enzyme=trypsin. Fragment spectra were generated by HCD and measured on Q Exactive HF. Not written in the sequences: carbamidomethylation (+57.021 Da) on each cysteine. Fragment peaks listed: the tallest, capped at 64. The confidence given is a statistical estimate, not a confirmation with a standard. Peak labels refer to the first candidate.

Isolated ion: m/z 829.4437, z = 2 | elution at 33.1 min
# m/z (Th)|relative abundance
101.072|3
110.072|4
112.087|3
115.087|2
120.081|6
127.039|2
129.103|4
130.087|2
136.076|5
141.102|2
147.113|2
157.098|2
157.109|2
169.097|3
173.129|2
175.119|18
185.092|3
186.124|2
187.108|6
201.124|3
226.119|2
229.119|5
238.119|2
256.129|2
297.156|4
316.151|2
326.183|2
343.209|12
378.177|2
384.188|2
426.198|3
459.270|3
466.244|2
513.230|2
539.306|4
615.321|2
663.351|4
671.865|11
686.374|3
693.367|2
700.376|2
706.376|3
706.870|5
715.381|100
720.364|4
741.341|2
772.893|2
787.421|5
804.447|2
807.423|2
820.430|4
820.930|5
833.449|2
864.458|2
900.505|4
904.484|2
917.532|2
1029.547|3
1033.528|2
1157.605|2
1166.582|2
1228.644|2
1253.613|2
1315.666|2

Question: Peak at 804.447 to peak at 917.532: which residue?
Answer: Here the gap is 113.085, a match for leucine or isoleucine (L/I) with its residue mass of 113.084.

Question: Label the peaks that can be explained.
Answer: 175.119 -> y1; 343.209 -> y3; 804.447 -> y7; 917.532 -> y8; 459.270 -> y8++; 671.865 -> y12++; 715.381 -> y13++; 772.893 -> y14++; 229.119 -> b2; 316.151 -> b3; 741.341 -> b7; 1315.666 -> b12; 157.109 -> y1-H2O; 326.183 -> y3-NH3; 539.306 -> y5-NH3; 686.374 -> y6-NH3; 787.421 -> y7-NH3; 900.505 -> y8-NH3; 1029.547 -> y9-NH3; 1157.605 -> y10-NH3; 1228.644 -> y11-NH3; 663.351 -> y12-NH3++; 706.376 -> y13-H2O++; 201.124 -> a2; 820.430 -> precursor-H2O++; 820.930 -> precursor-NH3++; 141.102 -> internal-PA-CO; 157.098 -> internal-SP-CO; 169.097 -> internal-PA; 185.092 -> internal-SP; 238.119 -> internal-SPA-H2O; 256.129 -> internal-SPA; 297.156 -> internal-PAQ; 384.188 -> internal-SPAQ; 426.198 -> internal-PAQE; 101.072 -> imm(Q); 112.087 -> imm(R-NH3); 120.081 -> imm(F)

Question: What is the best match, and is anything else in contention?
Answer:
1) LDSPAQELTFGRPAR, high

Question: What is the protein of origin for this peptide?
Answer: Cupin type-1 domain-containing protein (CFC21_056114, A0A9R1GHF6, Triticum aestivum), residues 542 to 556; the same sequence is also encoded elsewhere (other genes: 1).

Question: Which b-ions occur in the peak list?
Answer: b2, b3, b7 and b12.

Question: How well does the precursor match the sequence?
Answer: The error is +8.7 ppm, given a calculated m/z of 829.4365.

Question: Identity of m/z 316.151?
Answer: The peak at m/z 316.151 comes from b3, that is, the first 3 residues (LDS), charge 1+.